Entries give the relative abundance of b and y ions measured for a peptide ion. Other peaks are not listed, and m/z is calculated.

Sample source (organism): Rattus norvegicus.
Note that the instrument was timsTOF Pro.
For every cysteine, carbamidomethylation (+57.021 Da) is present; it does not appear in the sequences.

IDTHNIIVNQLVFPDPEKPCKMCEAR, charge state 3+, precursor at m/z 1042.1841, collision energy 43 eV
467.225 100 b4
631.349 59 b11++
694.352 51 b6
703.323 63 y11++
807.436 49 b7
809.363 43 y13++
1216.100 63 y20++
1261.690 21 b11

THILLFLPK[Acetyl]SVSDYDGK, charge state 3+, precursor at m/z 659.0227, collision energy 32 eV
239.114 21 b2
319.161 31 y3
352.198 19 b3
392.180 42 y7++
465.282 45 b4
482.225 26 y4
569.275 100 y10++
578.366 32 b5
597.251 25 y5
625.817 31 y11++
684.284 37 y6
725.434 36 b6
783.352 37 y7
838.519 34 b7
870.384 40 y8
1040.490 25 y9
1105.677 7 b9
1137.542 12 y10
1250.626 18 y11

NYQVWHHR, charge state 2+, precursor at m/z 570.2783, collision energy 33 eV
278.114 21 b2
312.178 32 y2
406.172 81 b3
449.237 46 y3
505.241 47 b4
635.316 49 y4
691.320 48 b5
734.385 43 y5
828.379 36 b6
862.443 100 y6
965.438 35 b7
1025.506 20 y7

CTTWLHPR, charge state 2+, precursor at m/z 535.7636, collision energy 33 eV
262.086 98 b2
272.172 65 y2
409.231 29 y3
522.315 28 y4
708.394 76 y5
809.442 100 y6
910.489 64 y7

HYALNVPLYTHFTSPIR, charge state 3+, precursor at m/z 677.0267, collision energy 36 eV
429.235 70 y7++
472.288 100 y4
485.251 16 b4
536.285 17 b9++
561.291 55 y9++
573.336 28 y5
586.809 82 b10++
599.294 39 b5
655.338 41 b11++
666.359 77 y11++
698.362 71 b6
715.893 39 y12++
720.404 47 y6
728.872 52 b12++
772.915 60 y13++
779.396 71 b13++
829.457 95 y14++
857.463 24 y7
864.975 42 y15++
908.499 49 b8
927.981 72 b16++
946.507 53 y16++
958.510 51 y8
1071.562 33 b9
1121.574 19 y9
1172.610 47 b10
1331.711 28 y11

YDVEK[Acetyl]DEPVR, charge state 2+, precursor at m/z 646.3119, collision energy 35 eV
274.187 98 y2
279.098 59 b2
371.240 37 y3
378.166 52 b3
500.283 93 y4
615.310 100 y5
677.314 30 b5
785.415 82 y6
792.341 39 b6
914.458 87 y7
1013.526 36 y8
1018.436 65 b8
1128.553 40 y9

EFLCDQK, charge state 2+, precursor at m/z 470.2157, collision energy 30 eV
275.171 31 y2
277.118 28 b2
390.198 33 y3
550.229 100 y4
550.233 22 b4
663.313 71 y5
665.260 10 b5
810.381 24 y6

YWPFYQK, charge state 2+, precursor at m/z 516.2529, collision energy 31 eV
275.171 6 y2
350.150 5 b2
438.235 19 y3
585.303 12 y4
682.356 100 y5
868.435 8 y6

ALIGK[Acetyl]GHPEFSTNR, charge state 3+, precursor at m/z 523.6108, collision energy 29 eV
425.706 74 y7++
477.242 45 y4
494.236 64 y8++
522.747 45 y9++
607.799 71 y10++
624.310 34 y5
636.310 75 y11++
692.852 100 y12++
753.353 41 y6
850.405 80 y7
1044.486 20 y9

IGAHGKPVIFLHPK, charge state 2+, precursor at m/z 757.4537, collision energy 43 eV
244.166 100 y2
379.209 29 b4
381.224 19 y3
436.230 60 b5
564.325 65 b6
641.377 49 y5
661.378 12 b7
754.461 45 y6
760.446 26 b8
873.531 17 b9
950.582 38 y8
1078.677 85 y9
1133.683 39 b11
1135.699 9 y10
1270.742 40 b12

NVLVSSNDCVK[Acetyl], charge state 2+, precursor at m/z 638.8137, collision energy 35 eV
214.119 52 b2
288.192 100 y2
327.203 91 b3
426.271 68 b4
448.222 62 y3
513.303 12 b5
563.249 60 y4
600.335 81 b6
677.292 73 y5
764.324 47 y6
829.405 68 b8
851.356 68 y7
950.425 59 y8
989.436 46 b9
1063.509 58 y9